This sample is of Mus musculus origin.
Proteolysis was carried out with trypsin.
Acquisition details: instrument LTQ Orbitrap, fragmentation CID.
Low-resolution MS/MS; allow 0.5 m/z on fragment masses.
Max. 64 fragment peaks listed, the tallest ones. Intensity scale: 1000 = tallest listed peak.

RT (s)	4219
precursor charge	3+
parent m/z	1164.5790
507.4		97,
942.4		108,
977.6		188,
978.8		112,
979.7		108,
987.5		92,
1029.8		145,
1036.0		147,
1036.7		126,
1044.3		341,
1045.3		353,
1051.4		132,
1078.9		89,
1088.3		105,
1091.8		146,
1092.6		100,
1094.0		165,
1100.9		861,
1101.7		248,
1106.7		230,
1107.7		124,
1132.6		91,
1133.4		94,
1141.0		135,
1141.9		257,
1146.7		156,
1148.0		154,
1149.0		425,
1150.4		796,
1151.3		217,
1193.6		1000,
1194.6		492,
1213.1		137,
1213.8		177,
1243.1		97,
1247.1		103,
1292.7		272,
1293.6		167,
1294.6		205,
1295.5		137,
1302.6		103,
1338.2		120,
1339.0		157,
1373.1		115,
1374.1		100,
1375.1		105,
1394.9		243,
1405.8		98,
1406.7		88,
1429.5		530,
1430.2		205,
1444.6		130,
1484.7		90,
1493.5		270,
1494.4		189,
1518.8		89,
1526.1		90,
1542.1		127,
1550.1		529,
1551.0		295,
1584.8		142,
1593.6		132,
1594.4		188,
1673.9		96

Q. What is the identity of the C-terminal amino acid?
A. K, that is, lysine.

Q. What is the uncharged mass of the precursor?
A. By the relation M = (m/z − 1.00728) × 3, M is 3490.715 Da.

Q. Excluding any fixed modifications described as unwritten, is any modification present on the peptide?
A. Yes, the peptide bears carbamidomethylation on C14, carbamidomethylation on C15 and carbamidomethylation on C28.

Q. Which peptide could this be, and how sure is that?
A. VLQYLQQETQATHC(+57.02)C(+57.02)LLLVSEDNLQLSC(+57.02)K (confidence 0.90)

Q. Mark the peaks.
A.
1193.6: y10
1100.9: b18^2+
1150.4: b19^2+
1429.5: b24^2+
1550.1: b26^2+
1194.6: y10 iso1
1045.3: y17^2+
1044.3: b17^2+
1292.7: y11
1493.5: b25^2+
1106.7: y9
977.6: y8
1293.6: y11 iso1
1091.8: b18-H2O^2+
1051.4: y26^3+
1593.6: b27^2+
1107.7: y9 iso1
1373.1: b23^2+
978.8: y8 iso1
1302.6: b11
1405.8: y12
507.4: y4
987.5: b16^2+
1518.8: y13
1406.7: y12 iso1

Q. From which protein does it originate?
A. cGMP-dependent 3',5'-cyclic phosphodiesterase (Pde2a, Q922S4), residues 243 to 271; number of other genes with the same peptide: 1.